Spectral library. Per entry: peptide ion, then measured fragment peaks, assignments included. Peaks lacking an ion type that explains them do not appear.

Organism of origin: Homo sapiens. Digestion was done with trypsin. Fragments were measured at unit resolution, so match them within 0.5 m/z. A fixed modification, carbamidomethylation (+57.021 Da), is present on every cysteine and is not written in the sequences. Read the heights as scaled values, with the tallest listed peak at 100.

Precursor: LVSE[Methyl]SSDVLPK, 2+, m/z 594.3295
213.23	12	b2
244.11	10	y2
300.18	2	b3
357.22	16	y3
479.35	11	y9-H2O^2+
488.24	12	y9^2+
571.51	10	y5
585.40	79	p-H2O^2+
658.45	9	y6
732.60	7	b7
745.63	15	y7
813.40	5	b8-H2O
831.56	2	b8
888.62	5	y8
926.65	6	b9-H2O
944.63	20	b9
975.56	100	y9
976.69	5	y9 isotope
1041.53	2	b10
1074.55	5	y10
Assignment confidence: 0.90